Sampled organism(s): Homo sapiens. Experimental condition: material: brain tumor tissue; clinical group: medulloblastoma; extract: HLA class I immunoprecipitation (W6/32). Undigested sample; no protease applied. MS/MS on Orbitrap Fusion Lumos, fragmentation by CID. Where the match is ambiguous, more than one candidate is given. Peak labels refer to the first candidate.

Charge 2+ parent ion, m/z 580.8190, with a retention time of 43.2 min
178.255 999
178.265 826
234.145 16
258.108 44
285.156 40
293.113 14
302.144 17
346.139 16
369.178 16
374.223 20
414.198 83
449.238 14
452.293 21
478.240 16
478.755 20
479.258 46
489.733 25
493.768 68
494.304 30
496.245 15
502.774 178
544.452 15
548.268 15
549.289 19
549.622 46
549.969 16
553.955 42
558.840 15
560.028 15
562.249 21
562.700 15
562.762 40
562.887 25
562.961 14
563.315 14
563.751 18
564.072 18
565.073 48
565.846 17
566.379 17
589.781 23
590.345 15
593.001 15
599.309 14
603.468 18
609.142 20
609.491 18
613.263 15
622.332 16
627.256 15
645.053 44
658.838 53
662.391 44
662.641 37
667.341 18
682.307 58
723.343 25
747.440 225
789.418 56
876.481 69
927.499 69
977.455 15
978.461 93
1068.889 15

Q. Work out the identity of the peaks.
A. 234.145 y2 +SK, 747.440 y7, 374.223 y7^2, 876.481 y8 +E, 502.774 y9^2 +Q, 285.156 b3 +GVQ, 414.198 b4 +E, 667.341 b7 +PGV, 927.499 b9 +FI, 493.768 y9-H2O^2

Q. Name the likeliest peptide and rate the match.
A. GVQEPGVFISK
Certainty: 0.99

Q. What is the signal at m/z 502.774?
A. That peak, m/z 502.774, is y9^2: the last 9 residues (QEPGVFISK), charge 2+.

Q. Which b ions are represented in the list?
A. b3, b4, b7 and b9.

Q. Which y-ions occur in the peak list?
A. y2, y7, y8 and y9.

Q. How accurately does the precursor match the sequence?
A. Error -0.2 ppm vs. calculated m/z 580.8191.